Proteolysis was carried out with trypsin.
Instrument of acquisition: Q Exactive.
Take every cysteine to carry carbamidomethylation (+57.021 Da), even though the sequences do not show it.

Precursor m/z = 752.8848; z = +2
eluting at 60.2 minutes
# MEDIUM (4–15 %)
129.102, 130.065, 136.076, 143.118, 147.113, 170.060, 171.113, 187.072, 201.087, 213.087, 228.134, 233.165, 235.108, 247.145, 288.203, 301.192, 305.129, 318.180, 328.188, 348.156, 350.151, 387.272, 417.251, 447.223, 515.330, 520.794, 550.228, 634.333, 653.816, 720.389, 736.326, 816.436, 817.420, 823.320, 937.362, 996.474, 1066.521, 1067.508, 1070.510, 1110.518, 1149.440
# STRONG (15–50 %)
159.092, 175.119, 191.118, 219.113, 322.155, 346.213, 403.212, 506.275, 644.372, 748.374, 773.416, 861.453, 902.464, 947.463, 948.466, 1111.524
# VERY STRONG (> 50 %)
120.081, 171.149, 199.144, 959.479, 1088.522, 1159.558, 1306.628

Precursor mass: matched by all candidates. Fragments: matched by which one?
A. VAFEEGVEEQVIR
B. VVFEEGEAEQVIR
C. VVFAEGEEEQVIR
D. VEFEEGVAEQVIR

Option: C; peptide: VVFAEGEEEQVIR.

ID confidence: 99%
Interpreted peaks: 120.081: imm(F) | 171.149: a2 | 175.119: y1 | 187.072: internal-EG | 191.118: internal-FA-CO | 199.144: b2 | 201.087: internal-AE | 219.113: internal-FA | 228.134: internal-QV | 247.145: internal-VF | 288.203: y2 | 318.180: internal-VFA | 346.213: b3 | 348.156: internal-FAE | 387.272: y3 | 417.251: b4 | 447.223: internal-VFAE | 515.330: y4 | 644.372: y5 | 653.816: y11^2 | 773.416: y6 | 902.464: y7 | 959.479: y8 | 1070.510: y9-H2O | 1088.522: y9 | 1159.558: y10 | 1306.628: y11